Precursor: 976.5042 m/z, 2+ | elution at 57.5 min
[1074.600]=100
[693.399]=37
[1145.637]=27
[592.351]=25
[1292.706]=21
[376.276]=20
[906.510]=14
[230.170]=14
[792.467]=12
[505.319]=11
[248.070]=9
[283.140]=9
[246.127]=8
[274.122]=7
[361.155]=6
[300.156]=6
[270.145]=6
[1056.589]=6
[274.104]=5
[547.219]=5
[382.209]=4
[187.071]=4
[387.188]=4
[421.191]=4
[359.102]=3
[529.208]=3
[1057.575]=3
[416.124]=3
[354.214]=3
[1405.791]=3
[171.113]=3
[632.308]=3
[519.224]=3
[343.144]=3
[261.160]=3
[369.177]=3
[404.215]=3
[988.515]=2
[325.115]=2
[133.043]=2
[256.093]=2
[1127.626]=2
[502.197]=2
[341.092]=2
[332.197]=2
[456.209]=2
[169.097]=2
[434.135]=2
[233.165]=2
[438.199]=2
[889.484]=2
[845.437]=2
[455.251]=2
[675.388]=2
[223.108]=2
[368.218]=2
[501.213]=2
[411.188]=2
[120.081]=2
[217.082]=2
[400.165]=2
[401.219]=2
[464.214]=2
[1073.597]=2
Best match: LGESC(+57.02)IFAPANVTSEK(+229.16), probability 0.99
Formula: C82[13C]4H139N20[15N]O28S
Mass error: +0.8 ppm
Explained intensity: 88%
Cleavages seen: 13 of 15
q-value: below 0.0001
Measured neutral mass: 1950.994 Da
Order taken from the database: L1-G2, P9-A10
Fragment assignments:
[1074.600]=100 = y8
[693.399]=37 = y4
[1145.637]=27 = y9
[592.351]=25 = y3
[1292.706]=21 = y10
[376.276]=20 = y1
[906.510]=14 = y6
[230.170]=14 = intact tag
[792.467]=12 = y5
[505.319]=11 = y2
[248.070]=9 = internal-SC(+57.02)
[283.140]=9 = internal-PAN
[246.127]=8 = internal-C(+57.02)I-28
[274.122]=7 = internal-C(+57.02)I
[361.155]=6 = internal-SC(+57.02)I
[300.156]=6 = b3
[270.145]=6 = ?
[1056.589]=6 = y8-18
[274.104]=5 = internal-GES
[547.219]=5 = b5
[382.209]=4 = internal-PANV
[187.071]=4 = internal-GE
[387.188]=4 = b4
[421.191]=4 = internal-C(+57.02)IF
[359.102]=3 = ?
[529.208]=3 = b5-18
[1057.575]=3 = y8-17
[416.124]=3 = ?
[354.214]=3 = ?
[1405.791]=3 = y11
[171.113]=3 = b2
[632.308]=3 = ?
[519.224]=3 = a5
[343.144]=3 = internal-SC(+57.02)I-18
[261.160]=3 = internal-IF
[369.177]=3 = b4-18
[404.215]=3 = ?
[988.515]=2 = ?
[325.115]=2 = ?
[133.043]=2 = Imm-C(cam)
[256.093]=2 = internal-GES-18
[1127.626]=2 = y9-18
[502.197]=2 = ?
[341.092]=2 = ?
[332.197]=2 = internal-IFA
[456.209]=2 = ?
[169.097]=2 = internal-AP
[434.135]=2 = internal-GESC(+57.02)
[233.165]=2 = internal-IF-28
[438.199]=2 = ?
[889.484]=2 = y6-17
[845.437]=2 = ?
[455.251]=2 = ?
[675.388]=2 = y4-18
[223.108]=2 = ?
[368.218]=2 = ?
[501.213]=2 = ?
[411.188]=2 = ?
[120.081]=2 = Imm-F
[217.082]=2 = internal-ES
[400.165]=2 = ?
[401.219]=2 = ?
[464.214]=2 = ?
[1073.597]=2 = ?

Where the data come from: Sample source (organism): Mus musculus. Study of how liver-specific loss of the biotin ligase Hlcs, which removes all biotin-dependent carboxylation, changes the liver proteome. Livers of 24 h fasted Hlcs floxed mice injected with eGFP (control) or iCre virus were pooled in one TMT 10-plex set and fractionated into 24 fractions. Experimental condition: run type: fraction series; material: liver; genotype: Hlcs floxed; time: 24 h fasted; tmt mix: eGFP-injected control and iCre-injected Hlcs liver knockout; fraction: 16. The protease used was trypsin. Recorded with HCD fragmentation (instrument: Orbitrap Fusion Lumos).